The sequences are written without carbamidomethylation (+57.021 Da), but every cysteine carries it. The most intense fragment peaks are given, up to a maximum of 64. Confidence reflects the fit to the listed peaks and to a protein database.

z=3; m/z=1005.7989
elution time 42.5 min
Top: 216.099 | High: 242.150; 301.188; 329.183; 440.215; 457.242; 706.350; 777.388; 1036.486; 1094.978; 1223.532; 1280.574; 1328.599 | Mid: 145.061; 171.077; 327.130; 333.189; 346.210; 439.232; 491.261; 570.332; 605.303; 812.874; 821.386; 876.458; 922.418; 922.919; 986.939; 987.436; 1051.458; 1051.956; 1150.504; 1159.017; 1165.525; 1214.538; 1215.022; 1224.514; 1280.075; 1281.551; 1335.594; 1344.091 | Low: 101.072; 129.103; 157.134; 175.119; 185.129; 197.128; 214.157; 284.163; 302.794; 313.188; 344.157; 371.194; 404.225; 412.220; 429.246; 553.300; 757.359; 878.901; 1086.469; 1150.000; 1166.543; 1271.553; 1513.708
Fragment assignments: 175.119 is y1+ +R, 333.189 is y3+ +GT, 404.225 is y4+ +A, 491.261 is y5+ +S, 605.303 is y6+ +N, 706.350 is y7+ +T, 777.388 is y8+ +A, 876.458 is y9+ +V, 1036.486 is y10+ +C, 1165.525 is y11+ +E, 1328.599 is y12+ +Y, 1513.708 is y14+ +GK, 757.359 is y14++, 821.386 is y15++ +Q, 878.901 is y16++ +D, 922.418 is y17++ +S, 986.939 is y18++ +E, 1051.458 is y19++ +E, 1094.978 is y20++ +S, 1159.017 is y21++ +Q, 1223.532 is y22++ +E, 1280.075 is y23++ +I, 1344.091 is y24++ +Q, 145.061 is b2+ +SG, 216.099 is b3+ +A, 329.183 is b4+ +L, 457.242 is b5+ +Q, 570.332 is b6+ +I, 812.874 is y15-NH3++, 1086.469 is y20-NH3++, 1150.000 is y21-H2O++, 1150.504 is y21-NH3++, 1215.022 is y22-NH3++, 1271.553 is y23-NH3++, 1335.594 is y24-NH3++, 439.232 is b5-H2O+, 440.215 is b5-NH3+, 553.300 is b6-NH3+, 301.188 is a4+, 429.246 is a5+, 157.134 is internal AL-CO, 185.129 is internal AL, 214.157 is internal LQ-CO, 242.150 is internal LQ, 313.188 is internal ALQ, 371.194 is internal QIE, 101.072 is imm(Q), 922.919 is y17++ isotope, 987.436 is y18++ isotope, 1051.956 is y19++ isotope, 1280.574 is y23++ isotope
Sequences that fit:
#1 SGALQIEQSEESDQGKYECVATNSAGTR, 0.99
Modifications: only the fixed ones
Elemental formula: C121H195N37O51S
Theoretical neutral mass: 3014.3523 Da
Explained intensity: 87%
Precursor neutral mass: 3014.375 Da

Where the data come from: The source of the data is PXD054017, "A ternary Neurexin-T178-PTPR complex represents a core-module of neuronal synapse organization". The study's record names Mus musculus and Rattus norvegicus. The protease used was trypsin. Fragment ions were generated by HCD.